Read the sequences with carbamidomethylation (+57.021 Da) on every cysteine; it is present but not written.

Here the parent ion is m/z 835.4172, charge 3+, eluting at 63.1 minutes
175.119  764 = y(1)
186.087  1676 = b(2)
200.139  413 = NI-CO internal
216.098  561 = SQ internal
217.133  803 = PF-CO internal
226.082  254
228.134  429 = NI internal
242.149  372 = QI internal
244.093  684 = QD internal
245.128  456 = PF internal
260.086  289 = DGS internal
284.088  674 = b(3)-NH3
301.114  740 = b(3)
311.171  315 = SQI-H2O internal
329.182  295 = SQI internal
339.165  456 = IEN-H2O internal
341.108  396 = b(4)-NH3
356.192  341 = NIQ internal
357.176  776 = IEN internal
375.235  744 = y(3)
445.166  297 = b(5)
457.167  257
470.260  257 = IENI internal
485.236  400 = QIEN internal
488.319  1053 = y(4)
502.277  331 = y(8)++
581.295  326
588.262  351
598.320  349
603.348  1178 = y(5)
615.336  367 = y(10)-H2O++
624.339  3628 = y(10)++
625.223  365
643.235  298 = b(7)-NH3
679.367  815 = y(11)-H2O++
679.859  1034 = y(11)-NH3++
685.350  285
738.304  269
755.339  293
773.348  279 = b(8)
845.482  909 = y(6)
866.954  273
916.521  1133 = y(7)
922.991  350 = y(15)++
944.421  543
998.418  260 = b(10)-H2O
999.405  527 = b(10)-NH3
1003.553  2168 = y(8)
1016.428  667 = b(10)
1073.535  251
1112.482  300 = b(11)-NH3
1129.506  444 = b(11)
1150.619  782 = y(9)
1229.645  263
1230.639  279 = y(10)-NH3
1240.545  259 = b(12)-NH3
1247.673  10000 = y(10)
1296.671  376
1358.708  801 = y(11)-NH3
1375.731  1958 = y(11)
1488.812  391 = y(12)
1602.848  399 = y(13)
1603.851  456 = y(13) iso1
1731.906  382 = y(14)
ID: GQDGSSQIENIQPFSAK(gg)DLSIR - 99%
Formula: C105H170N32O39
Mass error: -0.2 ppm
Intensity explained: 91%
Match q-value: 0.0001
Residues whose order the peaks leave open: G1-Q2, G4-S5, S6-Q7, S20-I21

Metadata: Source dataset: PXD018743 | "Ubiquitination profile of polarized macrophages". The origin of the sample is Mus musculus. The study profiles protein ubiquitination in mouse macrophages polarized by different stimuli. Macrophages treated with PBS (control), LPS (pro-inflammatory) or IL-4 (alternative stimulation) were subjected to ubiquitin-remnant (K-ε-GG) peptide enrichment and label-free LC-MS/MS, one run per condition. Conditions of this sample: material: macrophages; treatment: interleukin-4; extract: K-ε-GG ubiquitin remnant peptide enrichment. The peptides result from digestion with trypsin. Fragmentation was carried out by HCD, with Q Exactive as the instrument.